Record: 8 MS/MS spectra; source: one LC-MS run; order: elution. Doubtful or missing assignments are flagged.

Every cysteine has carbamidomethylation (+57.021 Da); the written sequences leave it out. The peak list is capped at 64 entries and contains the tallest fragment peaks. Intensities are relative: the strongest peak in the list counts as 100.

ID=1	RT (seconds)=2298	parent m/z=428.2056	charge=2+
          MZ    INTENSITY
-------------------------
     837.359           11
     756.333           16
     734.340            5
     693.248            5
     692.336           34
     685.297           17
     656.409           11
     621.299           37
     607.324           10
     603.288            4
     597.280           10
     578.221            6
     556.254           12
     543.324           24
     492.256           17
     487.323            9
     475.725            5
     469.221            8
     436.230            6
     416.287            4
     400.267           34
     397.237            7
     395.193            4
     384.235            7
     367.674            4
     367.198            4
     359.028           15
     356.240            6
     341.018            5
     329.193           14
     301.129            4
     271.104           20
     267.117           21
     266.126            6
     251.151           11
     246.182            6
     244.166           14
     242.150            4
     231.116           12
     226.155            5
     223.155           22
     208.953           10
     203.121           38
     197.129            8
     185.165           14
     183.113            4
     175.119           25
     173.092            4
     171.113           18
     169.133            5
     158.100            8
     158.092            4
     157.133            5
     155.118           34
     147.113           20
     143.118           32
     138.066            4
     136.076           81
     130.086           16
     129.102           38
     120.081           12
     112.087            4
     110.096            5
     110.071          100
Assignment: VAESFM[Oxidation]R
Estimated confidence: 90%
Bonds covered: 5 of 6
Peaks accounted for: 112.087: imm. R-NH3; 120.081: imm. F; 143.118: a2; 158.092: y1-NH3; 171.113: b2; 175.119: y1; 469.221: y3; 492.256: y4-CH4SO; 556.254: y4; 621.299: y5-CH4SO; 685.297: y5; 692.336: y6-CH4SO; 756.333: y6

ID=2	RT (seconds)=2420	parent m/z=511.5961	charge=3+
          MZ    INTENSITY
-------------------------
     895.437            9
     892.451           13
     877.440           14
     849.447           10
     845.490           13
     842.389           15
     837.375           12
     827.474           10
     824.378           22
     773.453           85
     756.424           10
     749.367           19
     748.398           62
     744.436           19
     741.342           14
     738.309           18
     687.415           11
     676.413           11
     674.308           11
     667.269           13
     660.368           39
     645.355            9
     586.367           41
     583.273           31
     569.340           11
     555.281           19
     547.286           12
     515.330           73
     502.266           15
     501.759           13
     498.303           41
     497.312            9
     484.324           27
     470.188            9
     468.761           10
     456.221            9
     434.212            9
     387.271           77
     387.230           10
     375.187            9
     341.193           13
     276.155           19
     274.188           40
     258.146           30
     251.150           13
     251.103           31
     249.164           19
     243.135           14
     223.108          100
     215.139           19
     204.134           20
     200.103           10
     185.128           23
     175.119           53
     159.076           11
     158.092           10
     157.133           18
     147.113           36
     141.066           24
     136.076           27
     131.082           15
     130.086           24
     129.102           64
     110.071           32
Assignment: unknown

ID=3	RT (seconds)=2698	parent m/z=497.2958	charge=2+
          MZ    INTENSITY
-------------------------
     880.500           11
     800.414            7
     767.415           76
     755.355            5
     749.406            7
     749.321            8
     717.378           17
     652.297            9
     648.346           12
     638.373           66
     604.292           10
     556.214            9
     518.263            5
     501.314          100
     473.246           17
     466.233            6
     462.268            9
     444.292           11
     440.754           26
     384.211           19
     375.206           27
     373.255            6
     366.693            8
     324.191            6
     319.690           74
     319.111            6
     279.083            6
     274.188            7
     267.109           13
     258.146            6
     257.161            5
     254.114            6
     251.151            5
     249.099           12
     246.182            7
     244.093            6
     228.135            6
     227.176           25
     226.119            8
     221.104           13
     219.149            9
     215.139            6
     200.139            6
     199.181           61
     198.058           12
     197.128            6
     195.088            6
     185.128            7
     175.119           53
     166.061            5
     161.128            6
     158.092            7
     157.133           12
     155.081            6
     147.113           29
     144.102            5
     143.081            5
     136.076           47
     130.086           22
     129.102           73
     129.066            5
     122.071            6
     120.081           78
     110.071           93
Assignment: not identified

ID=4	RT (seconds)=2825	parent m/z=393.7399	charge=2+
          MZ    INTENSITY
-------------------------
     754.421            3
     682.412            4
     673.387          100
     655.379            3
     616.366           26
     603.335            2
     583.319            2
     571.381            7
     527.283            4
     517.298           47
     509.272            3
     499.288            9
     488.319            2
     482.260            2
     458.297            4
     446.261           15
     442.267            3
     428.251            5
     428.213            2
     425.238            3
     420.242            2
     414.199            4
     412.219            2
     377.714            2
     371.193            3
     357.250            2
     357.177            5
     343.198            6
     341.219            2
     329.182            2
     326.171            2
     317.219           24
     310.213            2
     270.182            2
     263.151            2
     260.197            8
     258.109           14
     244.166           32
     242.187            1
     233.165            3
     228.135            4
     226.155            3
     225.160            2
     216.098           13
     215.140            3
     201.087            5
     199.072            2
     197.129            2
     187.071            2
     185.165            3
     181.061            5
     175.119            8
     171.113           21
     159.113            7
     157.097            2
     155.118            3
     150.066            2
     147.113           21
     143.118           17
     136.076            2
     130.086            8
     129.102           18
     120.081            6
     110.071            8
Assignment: LGVAEGLK
Estimated confidence: 99%
Bonds covered: 7 of 7
Peaks accounted for: 129.102: y1-H2O; 130.086: y1-NH3; 143.118: a2; 147.113: y1; 157.097: internal-GV; 171.113: b2; 187.071: internal-EG; 201.087: internal-AE; 228.135: internal-GVA; 242.187: a3; 258.109: internal-AEG; 260.197: y2; 270.182: b3; 317.219: y3; 341.219: b4; 357.177: internal-GVAE; 371.193: internal-AEGL; 428.251: y4-H2O; 446.261: y4; 499.288: y5-H2O; 509.272: b6-H2O; 517.298: y5; 527.283: b6; 616.366: y6; 655.379: y7-H2O; 673.387: y7

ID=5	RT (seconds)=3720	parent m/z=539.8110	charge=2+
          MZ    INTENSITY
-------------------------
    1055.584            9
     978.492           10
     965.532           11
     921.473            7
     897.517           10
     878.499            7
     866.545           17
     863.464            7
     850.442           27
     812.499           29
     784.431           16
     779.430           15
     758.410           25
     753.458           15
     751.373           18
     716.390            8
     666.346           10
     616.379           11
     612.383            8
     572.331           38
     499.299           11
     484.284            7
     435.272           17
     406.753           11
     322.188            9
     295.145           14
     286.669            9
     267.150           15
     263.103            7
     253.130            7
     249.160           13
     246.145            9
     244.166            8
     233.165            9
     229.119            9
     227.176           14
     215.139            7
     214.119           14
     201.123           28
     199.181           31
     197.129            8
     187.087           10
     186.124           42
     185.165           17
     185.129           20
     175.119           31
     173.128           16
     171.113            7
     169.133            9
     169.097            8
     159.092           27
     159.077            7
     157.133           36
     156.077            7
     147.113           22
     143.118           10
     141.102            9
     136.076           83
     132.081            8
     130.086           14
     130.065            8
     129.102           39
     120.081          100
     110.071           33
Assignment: LSVLENYLK
Estimated confidence: 90%
Bonds covered: 5 of 8
Peaks accounted for: 129.102: y1-H2O; 130.086: y1-NH3; 136.076: imm. Y; 147.113: y1; 173.128: a2; 201.123: b2; 666.346: y5; 779.430: y6; 878.499: y7; 965.532: y8

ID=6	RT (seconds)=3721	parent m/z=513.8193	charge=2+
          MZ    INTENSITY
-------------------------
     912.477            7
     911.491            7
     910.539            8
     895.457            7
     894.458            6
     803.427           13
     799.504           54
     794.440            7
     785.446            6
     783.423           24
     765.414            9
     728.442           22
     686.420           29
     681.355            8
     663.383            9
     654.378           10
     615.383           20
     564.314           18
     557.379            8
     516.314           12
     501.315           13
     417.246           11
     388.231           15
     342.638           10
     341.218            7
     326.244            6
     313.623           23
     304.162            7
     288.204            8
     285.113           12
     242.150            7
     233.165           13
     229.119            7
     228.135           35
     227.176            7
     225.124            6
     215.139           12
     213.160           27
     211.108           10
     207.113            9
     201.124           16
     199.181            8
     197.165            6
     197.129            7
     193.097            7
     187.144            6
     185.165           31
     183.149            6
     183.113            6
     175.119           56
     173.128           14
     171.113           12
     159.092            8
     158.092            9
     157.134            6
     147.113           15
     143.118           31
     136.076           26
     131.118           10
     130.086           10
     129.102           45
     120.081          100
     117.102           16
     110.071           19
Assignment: VQLAVLIDR
Estimated confidence: 90%
Bonds covered: 5 of 8
Peaks accounted for: 158.092: y1-NH3; 175.119: y1; 211.108: b2-NH3; 228.135: b2; 326.244: internal-VLI; 341.218: b3; 516.314: y4; 615.383: y5; 686.420: y6; 799.504: y7; 910.539: y8-NH3

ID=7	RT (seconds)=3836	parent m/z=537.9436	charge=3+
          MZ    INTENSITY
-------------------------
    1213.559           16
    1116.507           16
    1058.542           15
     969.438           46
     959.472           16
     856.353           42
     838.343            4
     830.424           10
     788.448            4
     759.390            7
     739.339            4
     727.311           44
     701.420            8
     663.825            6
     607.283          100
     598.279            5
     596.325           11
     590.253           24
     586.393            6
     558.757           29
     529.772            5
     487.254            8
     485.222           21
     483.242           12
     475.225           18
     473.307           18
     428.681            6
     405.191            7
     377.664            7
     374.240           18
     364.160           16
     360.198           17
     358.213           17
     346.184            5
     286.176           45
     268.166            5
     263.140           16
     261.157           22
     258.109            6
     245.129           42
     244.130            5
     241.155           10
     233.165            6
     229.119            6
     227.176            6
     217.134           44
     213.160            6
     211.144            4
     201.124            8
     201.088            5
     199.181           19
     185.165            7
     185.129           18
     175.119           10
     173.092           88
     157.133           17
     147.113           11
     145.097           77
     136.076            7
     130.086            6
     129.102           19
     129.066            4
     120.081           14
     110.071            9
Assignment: none found
Several fragments fit a peptide of similar m/z: IAAEGIVEAYIHGGGR (3+), giving 175.119: y1; 185.129: b2; 346.184: y4; 483.242: y5; 596.325: y6; 759.390: y7; 830.424: y8; 959.472: y9; 1058.542: y10

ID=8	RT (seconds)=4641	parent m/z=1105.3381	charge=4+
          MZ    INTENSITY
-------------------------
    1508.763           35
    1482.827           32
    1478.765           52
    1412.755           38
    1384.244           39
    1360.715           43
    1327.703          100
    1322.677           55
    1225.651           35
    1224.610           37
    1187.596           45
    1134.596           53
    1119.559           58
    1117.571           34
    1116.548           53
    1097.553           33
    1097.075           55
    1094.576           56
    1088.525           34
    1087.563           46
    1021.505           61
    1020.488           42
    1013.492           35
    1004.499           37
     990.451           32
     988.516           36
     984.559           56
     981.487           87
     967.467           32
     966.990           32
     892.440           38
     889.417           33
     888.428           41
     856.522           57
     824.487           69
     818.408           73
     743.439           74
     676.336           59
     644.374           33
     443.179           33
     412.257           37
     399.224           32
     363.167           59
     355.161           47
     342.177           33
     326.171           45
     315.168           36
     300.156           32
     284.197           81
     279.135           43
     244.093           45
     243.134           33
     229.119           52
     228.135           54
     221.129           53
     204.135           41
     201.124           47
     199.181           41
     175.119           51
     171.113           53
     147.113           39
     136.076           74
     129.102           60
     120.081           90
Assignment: unknown

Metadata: The peptides result from digestion with trypsin. Precursors were fragmented using HCD; instrument: Orbitrap Exploris 480.